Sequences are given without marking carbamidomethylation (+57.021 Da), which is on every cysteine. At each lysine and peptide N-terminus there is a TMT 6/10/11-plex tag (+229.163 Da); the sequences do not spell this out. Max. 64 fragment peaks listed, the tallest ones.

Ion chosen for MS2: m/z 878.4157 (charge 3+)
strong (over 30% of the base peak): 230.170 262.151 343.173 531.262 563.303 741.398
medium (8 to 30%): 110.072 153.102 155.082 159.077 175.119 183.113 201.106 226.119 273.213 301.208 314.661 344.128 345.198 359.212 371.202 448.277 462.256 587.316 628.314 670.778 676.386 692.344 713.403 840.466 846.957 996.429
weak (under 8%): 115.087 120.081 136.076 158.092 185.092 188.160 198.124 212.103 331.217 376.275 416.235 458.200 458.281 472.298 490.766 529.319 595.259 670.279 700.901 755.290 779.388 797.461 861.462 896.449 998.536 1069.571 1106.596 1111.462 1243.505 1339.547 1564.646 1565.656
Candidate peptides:
1. DADPLVTGAPGAPMDLQCHDAN(-nh3)R 75%
2. other 25%
Fragment ions: imm. H (110.07) | internal-PG (155.08) | y1-NH3 (158.09) | internal-TG (159.08) | y1 (175.12) | internal-GAP (226.12) | tag ion (230.17) | y3 (343.17) | internal-PMD (344.13) | b1 (345.20) | b2 (416.24) | y4 (458.20) | b3 (531.26) | y5 (595.26) | b4 (628.31) | y11 2+ (670.28) | y11 2+ isotope (670.78) | a5 (713.40) | b5 (741.40) | y6 (755.29) | b6 (840.47) | y8 (996.43) | b8 (998.54) | b9 (1069.57) | y9 (1111.46) | y11 (1339.55)

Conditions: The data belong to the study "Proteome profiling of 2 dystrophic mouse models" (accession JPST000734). Sample species: Mus musculus. Experimental condition: strain: C57BL/6 background; material: tibialis anterior muscle; health: mixed: healthy and Duchenne muscular dystrophy models; multiplexed genotypes: wild type, mdx, mdx52 (3 mice each); fraction: IEF fraction 11. The peptides result from digestion with trypsin. Acquisition: HCD on Q Exactive.